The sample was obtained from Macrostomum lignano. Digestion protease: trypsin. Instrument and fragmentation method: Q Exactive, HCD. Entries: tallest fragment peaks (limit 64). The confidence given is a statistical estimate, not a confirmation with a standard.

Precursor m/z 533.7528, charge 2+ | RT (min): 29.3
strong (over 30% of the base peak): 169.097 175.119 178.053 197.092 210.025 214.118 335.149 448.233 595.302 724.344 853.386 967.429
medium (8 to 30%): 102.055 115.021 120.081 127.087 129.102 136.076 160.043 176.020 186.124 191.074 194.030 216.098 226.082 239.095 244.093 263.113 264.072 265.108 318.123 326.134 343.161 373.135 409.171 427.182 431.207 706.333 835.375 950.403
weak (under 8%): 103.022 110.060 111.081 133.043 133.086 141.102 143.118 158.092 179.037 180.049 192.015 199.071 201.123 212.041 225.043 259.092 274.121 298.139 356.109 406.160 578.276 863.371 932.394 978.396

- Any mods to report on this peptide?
  Yes, the peptide has carbamidomethylation on C7.

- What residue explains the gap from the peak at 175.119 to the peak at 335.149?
  The distance between the peaks is 160.030, which fits the residue mass of cysteine (C) with carbamidomethylation, 160.031.

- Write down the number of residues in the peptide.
  8 amino acid residues.

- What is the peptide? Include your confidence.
  1. VNEEFLC[+57.0215]R	99%

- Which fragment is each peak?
  102.055,imm E
120.081,imm F
133.043,imm C(cam)
158.092,y1-NH3
175.119,y1
186.124,a2
197.092,b2-NH3
214.118,b2
216.098,internal NE-CO
226.082,internal NE-H2O
244.093,internal NE
259.092,internal EE
274.121,internal LC[+57.0215]
318.123,y2-NH3
326.134,b3-NH3
335.149,y2
343.161,b3
373.135,internal NEE
406.160,internal EEF
431.207,y3-NH3
448.233,y3
578.276,y4-NH3
595.302,y4
706.333,y5-H2O
724.344,y5
835.375,y6-H2O
853.386,y6
950.403,y7-NH3
967.429,y7

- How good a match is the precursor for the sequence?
  Error in ppm: -0.3 (calculated m/z 533.7529).

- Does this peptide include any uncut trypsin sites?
  Missed cleavages: none.

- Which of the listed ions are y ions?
  y1, y2, y3, y4, y5, y6 and y7.

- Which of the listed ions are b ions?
  b2 and b3.